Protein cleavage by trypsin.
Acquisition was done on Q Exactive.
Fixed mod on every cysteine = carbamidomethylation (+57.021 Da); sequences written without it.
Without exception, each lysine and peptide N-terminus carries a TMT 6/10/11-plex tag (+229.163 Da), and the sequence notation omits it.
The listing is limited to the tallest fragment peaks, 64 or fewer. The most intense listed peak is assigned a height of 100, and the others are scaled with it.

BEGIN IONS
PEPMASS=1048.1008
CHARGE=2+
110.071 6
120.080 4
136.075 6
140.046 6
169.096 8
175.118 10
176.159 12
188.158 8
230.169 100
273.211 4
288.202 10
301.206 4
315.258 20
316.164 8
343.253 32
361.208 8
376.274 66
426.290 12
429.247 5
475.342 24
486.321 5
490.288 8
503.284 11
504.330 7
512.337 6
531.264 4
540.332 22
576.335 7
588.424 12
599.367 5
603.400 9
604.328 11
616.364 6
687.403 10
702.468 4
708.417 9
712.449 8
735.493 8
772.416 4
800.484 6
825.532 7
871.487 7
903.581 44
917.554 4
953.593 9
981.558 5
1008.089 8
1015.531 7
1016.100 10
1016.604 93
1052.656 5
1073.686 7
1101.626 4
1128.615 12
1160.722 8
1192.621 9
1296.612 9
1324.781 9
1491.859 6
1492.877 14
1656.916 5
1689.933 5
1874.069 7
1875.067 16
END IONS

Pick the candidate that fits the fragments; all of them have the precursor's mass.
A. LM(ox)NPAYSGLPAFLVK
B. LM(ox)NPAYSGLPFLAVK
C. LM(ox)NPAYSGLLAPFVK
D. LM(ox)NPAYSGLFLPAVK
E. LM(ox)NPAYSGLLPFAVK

A fits best.

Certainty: 99%
Matched peaks:
376.274  y1
475.342  y2
588.424  y3
735.493  y4
903.581  y6
1073.686  y8
1160.722  y9
1491.859  y12
343.253  b1
490.288  b2
604.328  b3
772.416  b5
1192.621  b9
426.290  b2-CH4SO
540.332  b3-CH4SO
708.417  b5-CH4SO
871.487  b6-CH4SO
1015.531  b8-CH4SO
1128.615  b9-CH4SO
315.258  a1
576.335  a3
1016.100  parent-CH4SO^2+
316.164  int. PAF
429.247  int. LPAF
120.080  immonium F
136.075  immonium Y
230.169  intact tag